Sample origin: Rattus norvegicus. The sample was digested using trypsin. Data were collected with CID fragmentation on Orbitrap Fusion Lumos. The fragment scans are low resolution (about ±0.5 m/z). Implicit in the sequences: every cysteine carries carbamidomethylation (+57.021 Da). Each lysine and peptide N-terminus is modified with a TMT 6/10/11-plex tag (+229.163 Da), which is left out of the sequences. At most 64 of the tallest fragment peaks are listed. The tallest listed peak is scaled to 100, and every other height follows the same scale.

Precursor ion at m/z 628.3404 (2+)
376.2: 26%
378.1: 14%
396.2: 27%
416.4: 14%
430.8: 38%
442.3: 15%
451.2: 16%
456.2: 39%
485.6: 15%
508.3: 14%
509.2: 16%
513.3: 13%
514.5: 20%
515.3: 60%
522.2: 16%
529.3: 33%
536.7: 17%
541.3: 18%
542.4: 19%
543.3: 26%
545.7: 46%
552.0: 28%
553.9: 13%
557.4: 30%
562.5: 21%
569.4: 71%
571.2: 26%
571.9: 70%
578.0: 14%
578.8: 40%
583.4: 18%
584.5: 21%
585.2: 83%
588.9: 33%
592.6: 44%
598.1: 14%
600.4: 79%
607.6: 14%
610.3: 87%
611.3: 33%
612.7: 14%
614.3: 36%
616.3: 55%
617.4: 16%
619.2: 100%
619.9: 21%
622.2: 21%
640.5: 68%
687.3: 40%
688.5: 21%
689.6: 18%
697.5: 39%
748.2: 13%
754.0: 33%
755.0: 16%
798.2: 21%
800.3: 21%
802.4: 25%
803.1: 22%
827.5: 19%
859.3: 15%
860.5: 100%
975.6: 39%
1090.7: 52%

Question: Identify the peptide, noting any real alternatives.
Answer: LLLAGYDDF (almost certain, 99%)

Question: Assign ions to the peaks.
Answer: y3-H2O 378.1, y3 396.2, b2 456.2, b3 569.4, y5 616.3, y5+i 617.4, precursor-H2O^2 619.2, b4 640.5, y6 687.3, b5 697.5, y7 800.3, b6 860.5, b7 975.6, b8 1090.7

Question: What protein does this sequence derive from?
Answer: Guanine nucleotide-binding protein G(I)/G(S)/G(T) subunit beta-2 (Gnb2, P54313), residues 284 to 292; it is shared, with other genes numbering 3.

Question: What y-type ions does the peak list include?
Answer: y3, y5, y6 and y7.

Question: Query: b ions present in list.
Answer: b2, b3, b4, b5, b6, b7 and b8.